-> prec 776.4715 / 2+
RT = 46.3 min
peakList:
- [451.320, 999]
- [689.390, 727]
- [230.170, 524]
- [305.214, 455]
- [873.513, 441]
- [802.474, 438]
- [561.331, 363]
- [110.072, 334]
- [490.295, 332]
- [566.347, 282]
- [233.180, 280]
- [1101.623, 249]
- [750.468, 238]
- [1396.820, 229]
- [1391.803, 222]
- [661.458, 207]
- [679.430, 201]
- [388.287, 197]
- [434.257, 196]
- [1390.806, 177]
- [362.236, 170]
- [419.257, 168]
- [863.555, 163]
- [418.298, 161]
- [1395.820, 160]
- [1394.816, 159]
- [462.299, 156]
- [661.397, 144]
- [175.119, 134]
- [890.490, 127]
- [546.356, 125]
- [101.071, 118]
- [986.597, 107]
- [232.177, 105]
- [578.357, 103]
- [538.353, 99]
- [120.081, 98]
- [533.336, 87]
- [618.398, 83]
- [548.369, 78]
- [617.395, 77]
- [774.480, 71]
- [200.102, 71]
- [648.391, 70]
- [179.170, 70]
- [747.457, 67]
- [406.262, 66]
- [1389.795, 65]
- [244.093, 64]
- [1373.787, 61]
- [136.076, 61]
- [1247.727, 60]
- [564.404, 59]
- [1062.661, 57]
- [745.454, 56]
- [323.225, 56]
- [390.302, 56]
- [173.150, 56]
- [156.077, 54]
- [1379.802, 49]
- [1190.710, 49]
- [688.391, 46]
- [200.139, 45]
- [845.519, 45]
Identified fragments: 451.320 = y(1) +K(+304.21); 566.347 = y(2) +D; 679.430 = y(3) +L; 750.468 = y(4) +A; 863.555 = y(5) +L; 1190.710 = y(9); 362.236 = b(1) +(+304.21)-G; 419.257 = b(2) +G; 490.295 = b(3) +A; 561.331 = b(4) +A; 689.390 = b(5) +Q; 802.474 = b(6) +L; 873.513 = b(7) +A; 986.597 = b(8) +L; 1101.623 = b(9) +D; 462.299 = a(3); 533.336 = a(4); 661.397 = a(5); 774.480 = a(6); 845.519 = a(7); 200.102 = int. AQ; 101.071 = imm Q; 305.214 = cleaved tag
Best match: (+304.21)-GGAAQLALDK(+304.21), 0.99
Chemical formula: C56[13C]14H120N14[15N]4O20
Share of listed intensity explained: 55%
Bond coverage: 9 of 9
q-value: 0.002
Protein: Very long-chain specific acyl-CoA dehydrogenase, mitochondrial (ACADVL, P49748)
Neutral mass: 1550.928 Da
Order taken from the database: none

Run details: The sample comes from Homo sapiens. Conditions of this sample: strain: PC3; fraction: 12. Proteins were digested with trypsin. Note that the data were acquired on Q Exactive with HCD fragmentation.